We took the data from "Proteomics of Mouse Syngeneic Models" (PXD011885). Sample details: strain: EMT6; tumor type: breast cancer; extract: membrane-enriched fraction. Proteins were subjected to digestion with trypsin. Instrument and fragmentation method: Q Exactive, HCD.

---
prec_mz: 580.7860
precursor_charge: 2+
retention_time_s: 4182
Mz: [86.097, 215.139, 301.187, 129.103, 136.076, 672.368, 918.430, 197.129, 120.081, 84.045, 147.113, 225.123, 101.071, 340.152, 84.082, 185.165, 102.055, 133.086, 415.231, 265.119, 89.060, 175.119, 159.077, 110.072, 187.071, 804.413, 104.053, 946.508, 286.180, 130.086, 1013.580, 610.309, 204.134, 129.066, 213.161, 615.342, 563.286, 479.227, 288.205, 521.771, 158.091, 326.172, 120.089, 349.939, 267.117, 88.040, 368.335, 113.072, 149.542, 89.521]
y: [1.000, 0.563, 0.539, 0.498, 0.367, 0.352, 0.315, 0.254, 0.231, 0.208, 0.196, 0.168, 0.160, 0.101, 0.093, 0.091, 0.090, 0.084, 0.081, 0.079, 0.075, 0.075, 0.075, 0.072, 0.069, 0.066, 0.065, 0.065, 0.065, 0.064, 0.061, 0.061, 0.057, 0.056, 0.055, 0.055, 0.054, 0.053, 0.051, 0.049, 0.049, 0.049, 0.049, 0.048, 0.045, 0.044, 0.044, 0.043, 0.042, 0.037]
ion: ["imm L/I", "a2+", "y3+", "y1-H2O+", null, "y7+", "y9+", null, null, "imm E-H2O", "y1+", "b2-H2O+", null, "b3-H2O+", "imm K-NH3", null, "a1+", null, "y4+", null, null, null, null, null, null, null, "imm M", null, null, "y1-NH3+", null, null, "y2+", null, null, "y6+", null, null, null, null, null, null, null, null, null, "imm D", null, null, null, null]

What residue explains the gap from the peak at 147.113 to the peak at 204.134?
Observed difference: 57.021. Matching residue: glycine (G). Residue mass: 57.021.

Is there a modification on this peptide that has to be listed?
No reportable modification.

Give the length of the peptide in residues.
The peptide has 11 residues.

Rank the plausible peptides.
EIDMGSLNPGK
Estimated probability: 0.99
Could also be: nothing close

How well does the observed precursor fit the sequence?
Theory gives m/z 580.7844; the error is then +2.7 ppm.

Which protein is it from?
Hexokinase-2 (Hk2, O08528), residues 280 to 290.

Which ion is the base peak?
m/z 86.097, ion imm L/I, the immonium ion of leucine or isoleucine.